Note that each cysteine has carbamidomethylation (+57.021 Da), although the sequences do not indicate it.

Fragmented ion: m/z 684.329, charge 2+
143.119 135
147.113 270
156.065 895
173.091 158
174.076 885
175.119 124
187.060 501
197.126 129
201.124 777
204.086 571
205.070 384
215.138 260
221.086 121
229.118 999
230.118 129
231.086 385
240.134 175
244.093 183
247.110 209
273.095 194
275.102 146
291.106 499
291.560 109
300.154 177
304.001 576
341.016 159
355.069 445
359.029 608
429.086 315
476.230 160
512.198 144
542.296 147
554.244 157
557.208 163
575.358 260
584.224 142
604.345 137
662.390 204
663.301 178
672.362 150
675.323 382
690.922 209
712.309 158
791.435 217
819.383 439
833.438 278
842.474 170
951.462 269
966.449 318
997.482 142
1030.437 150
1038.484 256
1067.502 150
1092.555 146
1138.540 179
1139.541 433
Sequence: VETSCESPFLAK
Certainty: almost certain, 99%
Elemental formula: C59H94N14O21S | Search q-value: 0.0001 | Neutral mass: 1366.643 Da
Fragment ions:
147.113  y(1)
201.124  a(2)
229.118  b(2)
476.230  y(8)++
575.358  y(5)
662.390  y(6)
675.323  p-H2O++
791.435  y(7)
951.462  y(8)
1038.484  y(9)
1139.541  y(10)

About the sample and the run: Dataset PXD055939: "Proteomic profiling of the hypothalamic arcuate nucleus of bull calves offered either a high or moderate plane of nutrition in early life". The biological source of the sample is Bos taurus. Sample conditions: material: hypothalamic arcuate nucleus. Digestion was done with trypsin. Mass spectrometer: Q Exactive HF. Fragmentation method: HCD.